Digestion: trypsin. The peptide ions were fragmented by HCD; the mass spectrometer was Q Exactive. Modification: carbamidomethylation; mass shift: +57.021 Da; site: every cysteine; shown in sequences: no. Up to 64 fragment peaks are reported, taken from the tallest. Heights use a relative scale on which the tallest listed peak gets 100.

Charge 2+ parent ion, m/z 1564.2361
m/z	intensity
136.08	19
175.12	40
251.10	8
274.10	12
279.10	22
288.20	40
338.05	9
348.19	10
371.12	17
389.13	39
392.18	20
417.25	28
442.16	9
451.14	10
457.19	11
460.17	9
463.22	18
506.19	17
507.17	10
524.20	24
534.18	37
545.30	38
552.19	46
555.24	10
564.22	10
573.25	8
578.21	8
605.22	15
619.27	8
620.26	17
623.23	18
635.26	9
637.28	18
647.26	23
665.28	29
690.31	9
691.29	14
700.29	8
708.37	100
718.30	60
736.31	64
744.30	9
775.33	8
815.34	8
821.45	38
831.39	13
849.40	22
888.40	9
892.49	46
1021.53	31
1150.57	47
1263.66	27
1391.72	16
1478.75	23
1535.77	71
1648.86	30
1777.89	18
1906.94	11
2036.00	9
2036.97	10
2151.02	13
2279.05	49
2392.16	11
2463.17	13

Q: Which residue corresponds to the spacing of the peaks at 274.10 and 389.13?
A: A difference of 115.03 is observed; it matches aspartate (D), residue mass 115.03.

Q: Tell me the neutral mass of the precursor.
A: Result 3126.458 Da; calc: (m/z − 1.00728) × 2.

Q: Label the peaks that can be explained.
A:
y1 +R	175.12
y2 +I	288.20
y3 +E	417.25
y4 +Q	545.30
y5 +Y	708.37
y6 +I	821.45
y7 +A	892.49
y8 +E	1021.53
y9 +E	1150.57
y10 +I	1263.66
y11 +Q	1391.72
y12 +S	1478.75
y13 +G	1535.77
y14 +L	1648.86
y15 +E	1777.89
y16 +E	1906.94
y18 +DE	2151.02
y20 +GA	2279.05
y21 +I	2392.16
y22 +A	2463.17
b3 +TGD	274.10
b4 +D	389.13
b5 +Y	552.19
b6 +I	665.28
b7 +A	736.31
b8 +I	849.40
b4-H2O	371.12
b5-H2O	534.18
b6-H2O	647.26
b7-H2O	718.30
b8-H2O	831.39
b9-H2O	888.40
a5	524.20
a6	637.28
internal DY-CO	251.10
internal DY	279.10
internal YIA	348.19
internal DYI	392.18
internal GDDY	451.14
internal DYIA	463.22
immonium Y	136.08

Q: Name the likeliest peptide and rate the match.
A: TGDDYIAIGADEEELGSQIEEAIYQEIR (0.99)

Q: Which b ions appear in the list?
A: b3, b4, b5, b6, b7 and b8.

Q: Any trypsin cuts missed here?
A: The peptide contains none.